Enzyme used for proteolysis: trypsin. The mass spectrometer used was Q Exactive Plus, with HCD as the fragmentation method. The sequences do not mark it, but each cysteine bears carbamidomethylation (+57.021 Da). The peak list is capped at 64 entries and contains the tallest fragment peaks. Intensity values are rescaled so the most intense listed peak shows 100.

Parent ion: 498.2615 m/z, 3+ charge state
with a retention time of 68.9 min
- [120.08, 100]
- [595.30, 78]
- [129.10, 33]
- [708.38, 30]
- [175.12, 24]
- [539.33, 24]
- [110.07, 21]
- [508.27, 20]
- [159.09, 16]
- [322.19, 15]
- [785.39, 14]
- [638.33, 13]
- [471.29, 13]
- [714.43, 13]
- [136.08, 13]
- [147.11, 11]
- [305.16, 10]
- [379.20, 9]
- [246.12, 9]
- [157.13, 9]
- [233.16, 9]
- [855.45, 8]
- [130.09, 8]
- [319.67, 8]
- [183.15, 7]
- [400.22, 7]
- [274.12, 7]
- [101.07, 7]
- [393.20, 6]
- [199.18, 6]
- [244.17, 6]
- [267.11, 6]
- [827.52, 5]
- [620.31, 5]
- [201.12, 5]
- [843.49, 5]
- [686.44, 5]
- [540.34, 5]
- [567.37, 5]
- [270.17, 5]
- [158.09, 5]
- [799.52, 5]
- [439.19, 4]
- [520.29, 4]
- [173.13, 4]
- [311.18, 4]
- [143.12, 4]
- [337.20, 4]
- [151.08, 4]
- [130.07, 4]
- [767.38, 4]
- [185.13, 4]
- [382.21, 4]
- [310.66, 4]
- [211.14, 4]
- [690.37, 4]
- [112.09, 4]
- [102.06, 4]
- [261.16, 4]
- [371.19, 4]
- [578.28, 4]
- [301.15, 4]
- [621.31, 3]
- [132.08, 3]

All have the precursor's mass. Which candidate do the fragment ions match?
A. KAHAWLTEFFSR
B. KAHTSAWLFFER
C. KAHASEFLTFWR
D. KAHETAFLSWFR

Answer: D

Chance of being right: 99%
Assignments: 102.06 -> E immonium; 110.07 -> H immonium; 112.09 -> R-NH3 immonium; 120.08 -> F immonium; 158.09 -> y1-NH3; 159.09 -> W immonium; 173.13 -> int LS-CO; 175.12 -> y1; 201.12 -> int LS; 233.16 -> int FL-CO; 246.12 -> y3-NH3++; 261.16 -> int FL; 267.11 -> int HE; 274.12 -> int SW; 305.16 -> y2-NH3; 310.66 -> b6-H2O++; 319.67 -> b6++; 322.19 -> y2; 337.20 -> b3; 393.20 -> b7++; 439.19 -> int AHET; 508.27 -> y3; 595.30 -> y4; 620.31 -> b6-H2O; 638.33 -> b6; 690.37 -> y5-H2O; 708.38 -> y5; 767.38 -> b7-H2O; 785.39 -> b7; 855.45 -> y6